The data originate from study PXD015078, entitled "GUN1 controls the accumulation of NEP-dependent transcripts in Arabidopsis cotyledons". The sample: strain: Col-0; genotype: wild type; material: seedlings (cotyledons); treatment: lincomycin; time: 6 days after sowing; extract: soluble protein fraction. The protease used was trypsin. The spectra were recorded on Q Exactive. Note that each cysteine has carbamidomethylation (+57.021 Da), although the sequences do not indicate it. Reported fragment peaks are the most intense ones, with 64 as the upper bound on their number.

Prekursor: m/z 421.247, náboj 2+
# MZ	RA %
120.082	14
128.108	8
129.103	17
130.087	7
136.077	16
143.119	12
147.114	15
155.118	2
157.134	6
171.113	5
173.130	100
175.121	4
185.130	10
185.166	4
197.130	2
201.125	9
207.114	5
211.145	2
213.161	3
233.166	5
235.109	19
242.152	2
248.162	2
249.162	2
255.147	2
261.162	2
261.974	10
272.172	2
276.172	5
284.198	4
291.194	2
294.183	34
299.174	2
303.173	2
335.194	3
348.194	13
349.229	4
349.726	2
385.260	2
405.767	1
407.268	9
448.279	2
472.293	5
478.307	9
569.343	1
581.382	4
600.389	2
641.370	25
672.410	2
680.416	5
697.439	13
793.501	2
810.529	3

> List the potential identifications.
SIYAIFK - 0.98

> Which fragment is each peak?
mz,ion
120.082,immonium F
129.103,y1-H2O
130.087,y1-NH3
136.077,immonium Y
147.114,y1
157.134,int. AI-CO
173.130,a2
185.130,int. AI
201.125,b2
207.114,int. YA-CO
233.166,int. IF-CO
235.109,int. YA
261.162,int. IF
276.172,y2-H2O
294.183,y2
348.194,int. IYA
407.268,y3
478.307,y4
641.370,y5

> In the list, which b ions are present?
b2.

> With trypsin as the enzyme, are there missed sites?
Count: 0.

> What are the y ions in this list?
y1, y2, y3, y4 and y5.